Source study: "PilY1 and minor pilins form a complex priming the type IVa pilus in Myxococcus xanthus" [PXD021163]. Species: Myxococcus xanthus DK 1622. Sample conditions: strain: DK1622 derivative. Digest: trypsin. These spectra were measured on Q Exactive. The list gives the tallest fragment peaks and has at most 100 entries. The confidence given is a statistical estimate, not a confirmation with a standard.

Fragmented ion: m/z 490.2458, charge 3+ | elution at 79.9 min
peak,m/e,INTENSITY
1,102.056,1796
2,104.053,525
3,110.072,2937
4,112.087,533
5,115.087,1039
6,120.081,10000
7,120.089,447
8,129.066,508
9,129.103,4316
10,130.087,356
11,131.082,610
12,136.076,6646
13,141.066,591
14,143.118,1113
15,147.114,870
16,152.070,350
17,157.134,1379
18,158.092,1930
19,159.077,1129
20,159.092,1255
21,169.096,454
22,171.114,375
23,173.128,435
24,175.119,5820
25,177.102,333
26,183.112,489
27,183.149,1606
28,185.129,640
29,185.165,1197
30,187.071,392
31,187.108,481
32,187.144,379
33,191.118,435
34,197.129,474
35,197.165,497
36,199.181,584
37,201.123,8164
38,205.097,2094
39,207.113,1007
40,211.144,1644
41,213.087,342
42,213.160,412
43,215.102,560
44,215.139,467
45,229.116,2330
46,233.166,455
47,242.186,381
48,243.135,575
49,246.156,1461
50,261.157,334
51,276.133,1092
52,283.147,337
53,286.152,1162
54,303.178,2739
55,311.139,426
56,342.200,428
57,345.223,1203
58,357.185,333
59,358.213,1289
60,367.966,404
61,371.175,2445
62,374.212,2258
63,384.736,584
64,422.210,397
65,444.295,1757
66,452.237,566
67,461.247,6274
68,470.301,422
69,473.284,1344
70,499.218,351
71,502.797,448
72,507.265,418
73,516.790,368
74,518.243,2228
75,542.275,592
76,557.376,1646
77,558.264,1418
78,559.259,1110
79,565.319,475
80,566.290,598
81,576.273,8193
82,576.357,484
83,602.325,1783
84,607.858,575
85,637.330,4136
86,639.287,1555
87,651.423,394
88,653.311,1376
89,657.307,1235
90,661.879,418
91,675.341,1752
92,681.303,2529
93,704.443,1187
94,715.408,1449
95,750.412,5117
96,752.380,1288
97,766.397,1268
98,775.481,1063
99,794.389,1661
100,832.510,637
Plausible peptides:
1. C(cam)PLFYLVDSAGAR, 99%
Molecular formula: C66H101N17O19S
Monoisotopic mass: 1467.7180 Da
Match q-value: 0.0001
From protein: Carboxyl transferase domain protein (MXAN_3759, Q1D5Y2)
Location: 116-128
Residues whose order the peaks leave open: C1-L3
Ions assigned: imm R-NH3 = 112.087, imm F = 120.081, AG internal = 129.066, SA-CO internal = 131.082, imm Y = 136.076, SA-H2O internal = 141.066, y1-NH3 = 158.092, SA internal = 159.077, y1 = 175.119, PL-CO internal = 183.149, LV-CO internal = 185.165, VD-CO internal = 187.108, PL internal = 211.144, LV internal = 213.160, VD internal = 215.102, LF-CO internal = 233.166, y2 = 246.156, LF internal = 261.157, y3-NH3 = 286.152, y3 = 303.178, FY internal = 311.139, y4-NH3 = 357.185, PLF internal = 358.213, b3 = 371.175, y4 = 374.212, y5 = 461.247, b4 = 518.243, y6-H2O = 558.264, y6 = 576.273, a5 = 653.311, y7 = 675.341, b5 = 681.303, a6 = 766.397, b6 = 794.389